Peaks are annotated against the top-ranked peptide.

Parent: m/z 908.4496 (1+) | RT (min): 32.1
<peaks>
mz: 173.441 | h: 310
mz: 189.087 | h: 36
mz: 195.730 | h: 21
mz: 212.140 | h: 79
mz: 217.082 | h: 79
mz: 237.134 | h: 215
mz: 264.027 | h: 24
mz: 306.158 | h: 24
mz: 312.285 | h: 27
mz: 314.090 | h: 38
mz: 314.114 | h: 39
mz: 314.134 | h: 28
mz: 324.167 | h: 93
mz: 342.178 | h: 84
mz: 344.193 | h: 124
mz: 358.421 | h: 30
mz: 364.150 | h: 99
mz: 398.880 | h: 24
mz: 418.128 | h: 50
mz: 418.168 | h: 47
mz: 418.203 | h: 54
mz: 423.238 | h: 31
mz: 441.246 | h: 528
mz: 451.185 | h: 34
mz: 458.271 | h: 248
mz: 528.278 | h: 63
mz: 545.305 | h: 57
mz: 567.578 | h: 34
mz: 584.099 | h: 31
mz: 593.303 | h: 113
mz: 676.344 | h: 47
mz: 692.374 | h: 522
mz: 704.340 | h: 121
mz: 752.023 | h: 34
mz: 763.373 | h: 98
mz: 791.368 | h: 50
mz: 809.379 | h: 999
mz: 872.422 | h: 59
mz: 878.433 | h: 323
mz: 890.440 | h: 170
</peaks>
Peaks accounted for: a(2) = 189.087, b(2) = 217.082, b(3) = 364.150, y(4)-NH3 = 441.246, b(4) = 451.185, y(4) = 458.271, y(5)-NH3 = 528.278, y(5) = 545.305, a(6) = 676.344, y(6) = 692.374, b(6) = 704.340, a(7) = 763.373, b(7) = 791.368, precursor-H2O = 890.440
Possible sequences:
#1 SEFSPRSV (high, 99%)
Modifications: none; Formula: C39H61N11O14; Mass error: +2.6 ppm; Cleavages seen: 5 of 7; Taxon: Homo sapiens; Observed mass: 907.442 Da

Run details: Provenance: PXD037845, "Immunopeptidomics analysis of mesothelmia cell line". The sample was obtained from Homo sapiens. A protease was not used on the sample before the peptides were measured. Acquired on Orbitrap Fusion.